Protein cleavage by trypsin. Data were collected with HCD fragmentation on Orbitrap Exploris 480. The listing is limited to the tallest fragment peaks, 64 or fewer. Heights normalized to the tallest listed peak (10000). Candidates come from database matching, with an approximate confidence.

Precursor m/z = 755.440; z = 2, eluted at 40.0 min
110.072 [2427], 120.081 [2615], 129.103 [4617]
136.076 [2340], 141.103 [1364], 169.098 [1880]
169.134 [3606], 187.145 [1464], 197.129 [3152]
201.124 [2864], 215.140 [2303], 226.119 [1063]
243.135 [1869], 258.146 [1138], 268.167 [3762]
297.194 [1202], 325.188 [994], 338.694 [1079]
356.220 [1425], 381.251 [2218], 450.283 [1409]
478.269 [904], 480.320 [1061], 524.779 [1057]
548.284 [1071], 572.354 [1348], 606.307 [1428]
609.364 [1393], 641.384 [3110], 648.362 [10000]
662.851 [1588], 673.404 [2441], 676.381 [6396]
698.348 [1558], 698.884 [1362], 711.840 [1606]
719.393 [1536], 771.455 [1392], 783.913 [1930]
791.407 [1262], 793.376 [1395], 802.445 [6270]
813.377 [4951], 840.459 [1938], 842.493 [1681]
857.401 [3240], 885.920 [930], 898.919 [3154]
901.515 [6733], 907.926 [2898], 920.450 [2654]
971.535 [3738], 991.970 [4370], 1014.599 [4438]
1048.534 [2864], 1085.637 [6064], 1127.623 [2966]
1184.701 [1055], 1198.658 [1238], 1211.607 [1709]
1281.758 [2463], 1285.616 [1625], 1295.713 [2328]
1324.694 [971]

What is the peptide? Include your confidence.
EVPVALVETAIVGGR [high, 99%]

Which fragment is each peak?
572.35: y6
673.40: y7 +T
802.45: y8 +E
901.52: y9 +V
1014.60: y10 +L
1085.64: y11 +A
1184.70: y12 +V
1281.76: y13 +P
641.38: y13++
609.36: b6
478.27: b5-H2O
201.12: a2
268.17: int. PVA
381.25: int. PVAL
480.32: int. PVALV
Probably mixed in: TVRPEDDPFVEHYQTPAILEILYKEDPEFRK, charge 5, m/z 755.79; its peaks: y3 450.28, y5 676.38, b6 698.35, y6 791.41, b7 813.38, y7 920.45, y9 1211.61, b11 1285.62, y10 1324.69